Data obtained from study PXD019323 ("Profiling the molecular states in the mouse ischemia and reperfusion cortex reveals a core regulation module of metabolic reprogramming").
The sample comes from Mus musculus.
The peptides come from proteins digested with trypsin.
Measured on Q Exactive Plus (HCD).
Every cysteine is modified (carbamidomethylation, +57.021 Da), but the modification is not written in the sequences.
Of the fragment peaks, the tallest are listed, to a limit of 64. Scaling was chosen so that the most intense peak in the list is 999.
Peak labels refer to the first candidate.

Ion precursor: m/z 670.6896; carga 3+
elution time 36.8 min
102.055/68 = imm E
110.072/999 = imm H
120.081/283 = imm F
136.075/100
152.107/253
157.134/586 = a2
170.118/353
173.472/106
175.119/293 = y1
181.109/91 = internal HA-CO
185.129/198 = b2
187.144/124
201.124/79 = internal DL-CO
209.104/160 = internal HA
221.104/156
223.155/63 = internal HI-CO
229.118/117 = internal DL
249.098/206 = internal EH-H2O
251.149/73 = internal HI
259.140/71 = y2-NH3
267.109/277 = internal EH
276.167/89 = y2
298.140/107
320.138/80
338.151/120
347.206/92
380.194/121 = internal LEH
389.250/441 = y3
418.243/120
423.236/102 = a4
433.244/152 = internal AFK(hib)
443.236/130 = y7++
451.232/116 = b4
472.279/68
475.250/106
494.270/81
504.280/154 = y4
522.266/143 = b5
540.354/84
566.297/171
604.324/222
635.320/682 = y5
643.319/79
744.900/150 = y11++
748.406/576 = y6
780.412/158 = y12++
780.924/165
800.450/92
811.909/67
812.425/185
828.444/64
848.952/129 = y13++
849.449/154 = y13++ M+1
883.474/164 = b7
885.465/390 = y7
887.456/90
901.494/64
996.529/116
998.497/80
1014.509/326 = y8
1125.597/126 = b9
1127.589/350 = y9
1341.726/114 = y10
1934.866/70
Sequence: ALEHAFK(hib)LEHIMDLTR - fairly confident
Mods: hydroxyisobutyrylation on K7
Elemental formula: C90H144N24O26S
Precursor mass error: +3.2 ppm
Bond coverage: 14 of 15
Protein match: Cytoplasmic dynein 1 heavy chain 1 (Dync1h1, Q9JHU4)
Precursor neutral mass: 2009.047 Da
Order taken from the database: A1-L2